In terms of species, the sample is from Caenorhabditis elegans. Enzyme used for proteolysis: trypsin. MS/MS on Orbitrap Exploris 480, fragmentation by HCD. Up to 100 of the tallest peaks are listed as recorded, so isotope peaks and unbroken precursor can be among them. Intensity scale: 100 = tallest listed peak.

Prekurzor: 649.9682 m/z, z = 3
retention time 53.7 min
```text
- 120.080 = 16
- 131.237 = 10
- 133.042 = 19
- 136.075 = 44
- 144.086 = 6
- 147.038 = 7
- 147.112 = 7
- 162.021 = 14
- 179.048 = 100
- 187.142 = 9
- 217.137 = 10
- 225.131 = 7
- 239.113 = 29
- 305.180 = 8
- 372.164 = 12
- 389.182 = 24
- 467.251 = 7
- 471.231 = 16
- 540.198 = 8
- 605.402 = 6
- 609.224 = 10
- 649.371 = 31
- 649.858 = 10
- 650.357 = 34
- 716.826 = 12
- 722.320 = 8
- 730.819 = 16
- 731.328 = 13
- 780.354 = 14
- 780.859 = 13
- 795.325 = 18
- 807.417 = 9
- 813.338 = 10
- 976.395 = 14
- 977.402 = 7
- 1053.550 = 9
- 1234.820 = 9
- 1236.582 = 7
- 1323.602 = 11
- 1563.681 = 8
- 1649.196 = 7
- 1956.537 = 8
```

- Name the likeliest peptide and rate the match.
  THN[Deamidated]GESVSYLFSHVPIC[Carbamidomethyl] - fairly confident

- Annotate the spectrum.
  120.080 → imm F
133.042 → imm C(cam)
136.075 → imm Y
179.048 → y1
239.113 → b2
372.164 → int(FSH)
389.182 → y3
471.231 → int(FSHV)
540.198 → b5
609.224 → b6-H2O
722.320 → b13-NH3++
730.819 → b13++
780.354 → b14++
780.859 → b14++ iso1
795.325 → b8-H2O
813.338 → b8
976.395 → b9
977.402 → b9 iso1

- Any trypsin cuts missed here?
  It has none.

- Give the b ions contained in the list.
  b2, b5, b8, b9, b13 and b14.

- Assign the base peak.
  That peak, m/z 179.048, is y1: the last residue (C), charge 1+.